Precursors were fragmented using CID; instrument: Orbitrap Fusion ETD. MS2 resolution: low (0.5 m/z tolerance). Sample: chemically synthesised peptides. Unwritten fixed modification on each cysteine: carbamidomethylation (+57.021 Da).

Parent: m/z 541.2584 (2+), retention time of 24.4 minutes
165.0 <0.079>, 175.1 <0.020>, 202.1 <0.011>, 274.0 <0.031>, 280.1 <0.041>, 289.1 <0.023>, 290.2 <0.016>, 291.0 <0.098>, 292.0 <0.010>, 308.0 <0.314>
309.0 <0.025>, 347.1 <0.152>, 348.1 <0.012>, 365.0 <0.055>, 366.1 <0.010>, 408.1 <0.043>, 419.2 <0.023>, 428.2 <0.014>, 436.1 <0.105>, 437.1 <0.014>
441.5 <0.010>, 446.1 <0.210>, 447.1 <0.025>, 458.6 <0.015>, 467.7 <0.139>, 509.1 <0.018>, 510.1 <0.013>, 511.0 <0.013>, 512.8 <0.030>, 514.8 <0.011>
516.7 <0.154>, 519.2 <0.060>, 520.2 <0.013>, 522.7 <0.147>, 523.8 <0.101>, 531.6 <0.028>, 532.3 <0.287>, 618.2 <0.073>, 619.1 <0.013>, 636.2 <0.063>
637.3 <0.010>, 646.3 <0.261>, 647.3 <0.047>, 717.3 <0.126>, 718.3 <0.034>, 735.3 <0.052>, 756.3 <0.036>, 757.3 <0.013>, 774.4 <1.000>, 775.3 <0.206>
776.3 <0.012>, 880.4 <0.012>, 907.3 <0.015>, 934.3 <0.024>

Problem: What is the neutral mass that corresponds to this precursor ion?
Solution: Mass (neutral) 1080.502 Da, computed as (m/z − 1.00728) × 2.

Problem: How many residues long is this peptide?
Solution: It contains 10 residues.

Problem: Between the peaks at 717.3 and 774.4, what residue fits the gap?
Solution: A residue mass of 57.0, that of glycine (G), matches the observed gap of 57.1.

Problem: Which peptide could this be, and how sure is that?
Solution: FCGATVVGDR, probability 99%

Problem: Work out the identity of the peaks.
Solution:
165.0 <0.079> n/a, 175.1 <0.020> y1+, 202.1 <0.011> n/a, 274.0 <0.031> n/a, 280.1 <0.041> a2+, 289.1 <0.023> n/a, 290.2 <0.016> n/a, 291.0 <0.098> b2-NH3+, 292.0 <0.010> n/a, 308.0 <0.314> b2+
309.0 <0.025> n/a, 347.1 <0.152> y3+ or b3-H2O+, 348.1 <0.012> n/a, 365.0 <0.055> b3+, 366.1 <0.010> b3+ isotope, 408.1 <0.043> a4+, 419.2 <0.023> n/a, 428.2 <0.014> n/a, 436.1 <0.105> b4+, 437.1 <0.014> b4+ isotope
441.5 <0.010> n/a, 446.1 <0.210> y4+, 447.1 <0.025> y4+ isotope, 458.6 <0.015> n/a, 467.7 <0.139> y9++, 509.1 <0.018> n/a, 510.1 <0.013> n/a, 511.0 <0.013> n/a, 512.8 <0.030> n/a, 514.8 <0.011> n/a
516.7 <0.154> n/a, 519.2 <0.060> b5-H2O+, 520.2 <0.013> b5-H2O+ isotope, 522.7 <0.147> n/a, 523.8 <0.101> n/a, 531.6 <0.028> n/a, 532.3 <0.287> precursor-H2O++, 618.2 <0.073> b6-H2O+, 619.1 <0.013> b6-H2O+ isotope, 636.2 <0.063> b6+
637.3 <0.010> b6+ isotope, 646.3 <0.261> y6+, 647.3 <0.047> y6+ isotope, 717.3 <0.126> y7+, 718.3 <0.034> n/a, 735.3 <0.052> b7+, 756.3 <0.036> y8-H2O+, 757.3 <0.013> n/a, 774.4 <1.000> y8+, 775.3 <0.206> y8+ isotope
776.3 <0.012> n/a, 880.4 <0.012> n/a, 907.3 <0.015> b9+, 934.3 <0.024> y9+

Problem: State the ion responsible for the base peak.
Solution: You are looking at y8+ at m/z 774.4, which corresponds to the last 8 residues (GATVVGDR), charge 1+.